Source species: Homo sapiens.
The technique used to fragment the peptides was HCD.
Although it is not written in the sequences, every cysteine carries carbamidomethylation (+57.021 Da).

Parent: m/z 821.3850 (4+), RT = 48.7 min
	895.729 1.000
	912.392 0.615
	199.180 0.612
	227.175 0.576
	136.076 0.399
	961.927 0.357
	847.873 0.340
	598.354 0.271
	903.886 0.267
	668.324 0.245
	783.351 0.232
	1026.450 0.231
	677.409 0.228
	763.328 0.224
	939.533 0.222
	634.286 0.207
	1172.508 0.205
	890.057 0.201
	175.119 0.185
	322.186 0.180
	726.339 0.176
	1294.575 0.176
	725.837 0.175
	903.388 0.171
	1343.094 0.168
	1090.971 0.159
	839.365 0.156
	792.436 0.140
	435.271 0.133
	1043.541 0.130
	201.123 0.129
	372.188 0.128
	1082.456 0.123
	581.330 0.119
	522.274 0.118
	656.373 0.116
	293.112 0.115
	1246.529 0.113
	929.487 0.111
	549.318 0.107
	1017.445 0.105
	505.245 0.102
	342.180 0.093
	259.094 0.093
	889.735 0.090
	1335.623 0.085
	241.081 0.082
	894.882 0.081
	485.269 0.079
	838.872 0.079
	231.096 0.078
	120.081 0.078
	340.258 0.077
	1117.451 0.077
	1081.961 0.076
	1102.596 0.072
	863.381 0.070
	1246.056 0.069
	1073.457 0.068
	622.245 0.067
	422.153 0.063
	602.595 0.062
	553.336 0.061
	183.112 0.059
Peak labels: imm(F) 120.081; imm(Y) 136.076; y1+ 175.119; int(LS-H2O) 183.112; a2+ 199.180; int(LS) 201.123; b2+ 227.175; int(EE-CO) 231.096; int(EE-H2O) 241.081; int(EE) 259.094; int(YE) 293.112; y2+ 322.186; b3+ 340.258; int(PPF) 342.180; int(LSGN) 372.188; int(YEE) 422.153; y3+ 435.271; int(PPFY) 505.245; y8++ 522.274; y4+ 549.318; b6-NH3+ 581.330; b6+ 598.354; int(PPFYE) 634.286; y10++ 668.324; y5+ 677.409; y11++ 725.837; y11++ M+1 726.339; int(PPFYEE) 763.328; y12++ 783.351; y6+ 792.436; y13-H2O++ 838.872; y13-NH3++ 839.365; y13++ 847.873; y20+++ 863.381; y21+++ 895.729; y14-H2O++ 903.388; y14-NH3++ 903.886; y14++ 912.392; y7+ 929.487; b9+ 939.533; y15++ 961.927; y16-H2O++ 1017.445; y16++ 1026.450; y8+ 1043.541; y17-H2O++ 1081.961; y17-NH3++ 1082.456; y17++ 1090.971; b10+ 1102.596; y18++ 1172.508; b21++ 1246.056; y20++ 1294.575; y21++ 1343.094
Possible identities:
#1 ILLSGNPPFYEEVEEDDYENHDKNLFR	0.99
Mods: none | Elemental formula: C147H212N36O50 | Intensity explained: 90% | Protein match: CaM kinase-like vesicle-associated protein (CAMKV, Q8NCB2) | Protein's organism: Homo sapiens | Order not shown by the fragments: S4-N6, P8-F9, Y18-E19